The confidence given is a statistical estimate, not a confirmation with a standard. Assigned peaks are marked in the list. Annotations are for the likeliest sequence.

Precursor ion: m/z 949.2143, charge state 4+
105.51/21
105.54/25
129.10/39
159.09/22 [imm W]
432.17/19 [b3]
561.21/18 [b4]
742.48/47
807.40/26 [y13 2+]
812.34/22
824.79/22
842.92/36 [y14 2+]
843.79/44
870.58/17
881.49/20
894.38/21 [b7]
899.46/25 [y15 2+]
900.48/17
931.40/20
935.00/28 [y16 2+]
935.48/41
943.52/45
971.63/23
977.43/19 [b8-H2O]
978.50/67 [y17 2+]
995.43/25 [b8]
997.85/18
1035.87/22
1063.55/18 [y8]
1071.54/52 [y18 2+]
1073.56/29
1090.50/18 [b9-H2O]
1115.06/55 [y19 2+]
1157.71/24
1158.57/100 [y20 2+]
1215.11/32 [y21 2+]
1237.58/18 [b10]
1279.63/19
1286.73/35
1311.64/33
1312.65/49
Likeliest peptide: YMHEYGLTIEQLSSWSAIAHENAVHNKYAQFR (highly likely)
Modified residues: none
Elemental formula: C171H249N47O50S
Calculated mass: 3792.8107 Da
Mass error: +4.6 ppm
Explained intensity: 49%
Cleavages seen: 15 of 31
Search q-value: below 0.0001
Protein match: Acetyl-CoA C-acetyltransferase (MMP1212, Q6LXY2)
Location: 152-183
Taxon: Methanococcus maripaludis

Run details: Species in the dataset: Nitratidesulfovibrio vulgaris str. Hildenborough and Methanococcus maripaludis S2. Sample details: treatment: monoculture; material: whole cells; medium: CCMA medium, anaerobic, 37 °C; time: stationary phase. Proteins were cut into peptides with trypsin. Instrument: Orbitrap Exploris 480; fragmentation: HCD.